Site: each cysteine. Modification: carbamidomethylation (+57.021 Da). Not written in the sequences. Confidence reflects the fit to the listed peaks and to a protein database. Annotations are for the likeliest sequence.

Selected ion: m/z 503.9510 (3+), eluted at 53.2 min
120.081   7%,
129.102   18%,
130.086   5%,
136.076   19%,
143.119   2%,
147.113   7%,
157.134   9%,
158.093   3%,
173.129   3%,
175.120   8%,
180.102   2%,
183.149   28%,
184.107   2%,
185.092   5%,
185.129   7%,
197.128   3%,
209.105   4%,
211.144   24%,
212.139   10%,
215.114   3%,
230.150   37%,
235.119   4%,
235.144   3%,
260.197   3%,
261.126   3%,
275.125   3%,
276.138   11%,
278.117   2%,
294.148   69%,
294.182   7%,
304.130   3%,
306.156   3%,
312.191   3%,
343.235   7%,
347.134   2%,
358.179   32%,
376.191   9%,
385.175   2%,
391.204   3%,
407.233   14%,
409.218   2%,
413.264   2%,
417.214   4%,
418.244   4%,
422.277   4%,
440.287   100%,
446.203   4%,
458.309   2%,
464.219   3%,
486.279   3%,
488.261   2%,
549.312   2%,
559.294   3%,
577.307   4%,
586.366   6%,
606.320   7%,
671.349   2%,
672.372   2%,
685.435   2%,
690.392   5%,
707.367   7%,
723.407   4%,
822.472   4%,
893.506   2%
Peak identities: 175.12 (y1); 418.24 (y4); 606.32 (y6); 707.37 (y7); 306.16 (b3); 464.22 (b5); 577.31 (b6); 690.39 (b7); 158.09 (y1-NH3); 215.11 (y2-NH3); 559.29 (b6-H2O); 549.31 (a6)
Possible sequences:
1. APHASLILTTSSVGR 0.90
Calculated monoisotopic mass: 1508.8311 Da; Matched intensity: 9%; Bond coverage: 8 of 14; From protein: Short chain dehydrogenase (PMI1337, B4EW28)

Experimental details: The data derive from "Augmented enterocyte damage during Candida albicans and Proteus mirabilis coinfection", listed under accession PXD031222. Species listed for the study: Candida albicans and Proteus mirabilis HI4320. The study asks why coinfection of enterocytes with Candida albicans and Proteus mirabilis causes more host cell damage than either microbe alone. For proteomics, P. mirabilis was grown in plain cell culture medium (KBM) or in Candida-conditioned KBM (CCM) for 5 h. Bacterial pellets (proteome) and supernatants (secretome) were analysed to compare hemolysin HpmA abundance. The sample: strain: HI4320; medium: KBM cell culture medium; treatment: none (unconditioned medium); time: 5 h. Cleavage enzyme: trypsin. Instrument | Q Exactive HF.